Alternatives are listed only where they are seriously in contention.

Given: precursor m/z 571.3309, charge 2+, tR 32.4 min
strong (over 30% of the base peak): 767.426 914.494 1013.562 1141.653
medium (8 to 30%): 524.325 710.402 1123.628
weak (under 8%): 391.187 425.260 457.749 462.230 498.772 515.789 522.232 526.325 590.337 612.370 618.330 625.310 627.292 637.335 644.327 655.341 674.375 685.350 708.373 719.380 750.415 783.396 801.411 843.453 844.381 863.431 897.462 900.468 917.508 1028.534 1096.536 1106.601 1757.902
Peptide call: KVFGWVHRL (confidence 99%)
PTMs: none; Monoisotopic mass: 1140.6556 Da; Intensity explained: 79%; Cleavages seen: 6 of 8; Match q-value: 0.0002; Organism: Homo sapiens; Order taken from the database: H7-L9
Fragment assignments:
ion	m/z
y3	425.260
y7^2+	457.749
y8-17^2+	498.772
y4	524.325
a5	590.337
b5	618.330
y5	710.402
y6	767.426
y7-17	897.462
y7	914.494
y8	1013.562
parent	1141.653

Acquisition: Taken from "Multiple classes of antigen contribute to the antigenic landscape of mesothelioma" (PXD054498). Species of origin: Homo sapiens. The sample: material: pleural effusion cells; clinical group: epithelioid malignant pleural mesothelioma; extract: HLA class I peptides (W6/32 immunoprecipitation). Prep note: protease digestion skipped. The mass spectrometer used for acquisition was Bruker Daltonics timsTOF series.